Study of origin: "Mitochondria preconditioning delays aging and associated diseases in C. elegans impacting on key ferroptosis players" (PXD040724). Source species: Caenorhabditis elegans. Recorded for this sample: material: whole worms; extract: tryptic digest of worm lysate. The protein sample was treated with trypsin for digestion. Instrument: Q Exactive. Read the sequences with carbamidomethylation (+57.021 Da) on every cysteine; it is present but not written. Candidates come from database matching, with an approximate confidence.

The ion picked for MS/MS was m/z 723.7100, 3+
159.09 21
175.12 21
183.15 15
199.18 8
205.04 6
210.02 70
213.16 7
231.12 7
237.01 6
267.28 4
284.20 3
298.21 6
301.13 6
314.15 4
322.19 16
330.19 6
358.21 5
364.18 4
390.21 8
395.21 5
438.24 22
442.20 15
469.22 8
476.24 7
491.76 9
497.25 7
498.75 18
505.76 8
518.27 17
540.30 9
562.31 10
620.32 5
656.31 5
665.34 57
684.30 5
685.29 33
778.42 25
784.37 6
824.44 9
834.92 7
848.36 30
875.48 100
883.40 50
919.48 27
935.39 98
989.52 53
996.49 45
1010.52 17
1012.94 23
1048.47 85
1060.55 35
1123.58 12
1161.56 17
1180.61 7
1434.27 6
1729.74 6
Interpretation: VDHQGFAQLLANPIFQTNR - 99%
Modified residues: none
Chemical formula: C97H149N29O28
Share of listed intensity explained: 44%
Backbone bonds with an ion: 11 of 18
Protein: Nuclear pore protein (npp-13, Q9BKT9)
Protein positions: 11-29
Species: Caenorhabditis elegans
Order not fixed by the main ion series: V1-F6, A7-Q8, T17-N18
Annotation: 175.12 is y1, 298.21 is LLA internal, 358.21 is PIF internal, 390.21 is y3, 438.24 is y7²⁺, 442.20 is b8²⁺, 498.75 is b9²⁺, 518.27 is y4, 656.31 is a6, 665.34 is y5, 684.30 is b6, 778.42 is y6, 875.48 is y7, 883.40 is b8, 989.52 is y8, 996.49 is b9, 1060.55 is y9, 1180.61 is b11